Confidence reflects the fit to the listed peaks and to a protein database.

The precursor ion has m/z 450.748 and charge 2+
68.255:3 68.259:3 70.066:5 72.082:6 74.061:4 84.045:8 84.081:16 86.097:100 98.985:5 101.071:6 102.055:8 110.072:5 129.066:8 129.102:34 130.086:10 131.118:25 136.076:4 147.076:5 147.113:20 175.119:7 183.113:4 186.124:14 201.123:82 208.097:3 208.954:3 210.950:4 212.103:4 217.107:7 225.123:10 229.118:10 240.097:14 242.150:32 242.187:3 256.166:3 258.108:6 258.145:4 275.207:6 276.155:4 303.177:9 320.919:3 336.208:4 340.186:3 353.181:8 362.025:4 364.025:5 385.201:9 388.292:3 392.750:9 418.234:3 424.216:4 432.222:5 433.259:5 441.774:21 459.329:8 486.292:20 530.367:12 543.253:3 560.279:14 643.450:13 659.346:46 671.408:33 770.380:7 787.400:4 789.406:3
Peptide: LQVQEQR, 99%
Elemental formula: C37H65N13O13 | Monoisotopic mass: 899.4825 Da | Bonds covered: 6 of 6 | Neutral mass: 899.481 Da | Residues the ladder does not order: none
Ions assigned: 72.082 = immonium V, 84.045 = immonium E-H2O, 86.097 = immonium L/I, 101.071 = immonium Q, 102.055 = immonium E, 175.119 = y_1, 225.123 = b_2-NH3, 242.150 = b_2, 303.177 = y_2, 385.201 = y_6-H2O 2+, 432.222 = y_3, 543.253 = y_4-NH3, 560.279 = y_4, 659.346 = y_5, 770.380 = y_6-NH3, 787.400 = y_6

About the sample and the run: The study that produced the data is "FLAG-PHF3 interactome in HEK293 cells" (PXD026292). The sample analysed here came from Homo sapiens. Recorded for this sample: strain: HEK293T; material: cells (anti-FLAG immunoprecipitate); treatment: empty vector control; time: 48 h after transfection; extract: glycine eluate, trypsin digest. enzyme=trypsin. The fragmentation method was HCD, and the measurements were made on Q Exactive.